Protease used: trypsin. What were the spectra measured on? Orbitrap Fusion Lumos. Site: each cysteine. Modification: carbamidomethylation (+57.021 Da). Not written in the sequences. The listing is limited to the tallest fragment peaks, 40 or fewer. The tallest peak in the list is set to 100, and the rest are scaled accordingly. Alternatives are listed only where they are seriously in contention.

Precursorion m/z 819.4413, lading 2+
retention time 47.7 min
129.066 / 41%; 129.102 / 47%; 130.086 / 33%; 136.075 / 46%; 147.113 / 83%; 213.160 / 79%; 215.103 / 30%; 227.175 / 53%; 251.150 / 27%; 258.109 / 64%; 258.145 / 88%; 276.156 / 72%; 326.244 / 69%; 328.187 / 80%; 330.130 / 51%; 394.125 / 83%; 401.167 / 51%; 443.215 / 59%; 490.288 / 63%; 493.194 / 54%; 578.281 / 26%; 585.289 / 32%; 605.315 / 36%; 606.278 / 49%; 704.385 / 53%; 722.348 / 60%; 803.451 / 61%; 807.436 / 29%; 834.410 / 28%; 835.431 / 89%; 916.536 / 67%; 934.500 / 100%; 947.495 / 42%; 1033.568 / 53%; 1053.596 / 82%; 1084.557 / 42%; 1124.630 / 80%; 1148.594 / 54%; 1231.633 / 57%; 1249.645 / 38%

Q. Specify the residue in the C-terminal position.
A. Lysine [K].

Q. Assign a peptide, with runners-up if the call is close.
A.
- GAEE[Methyl]LAHLVVDTIEK	0.90

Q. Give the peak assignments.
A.
b2	129.066
y1-H2O	129.102
y1-NH3	130.086
y1	147.113
internal LV	213.160
internal VD	215.103
internal HL	251.150
b3	258.109
y2-H2O	258.145
y2	276.156
internal E[Methyl]LA	328.187
b4	401.167
y4	490.288
b6	585.289
y5	605.315
y6	704.385
b7	722.348
y7	803.451
a8	807.436
b8	835.431
y8	916.536
b9	934.500
b10	1033.568
y9	1053.596
y10	1124.630
b11	1148.594
b12-H2O	1231.633
b12	1249.645

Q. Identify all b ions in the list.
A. b2, b3, b4, b6, b7, b8, b9, b10, b11 and b12.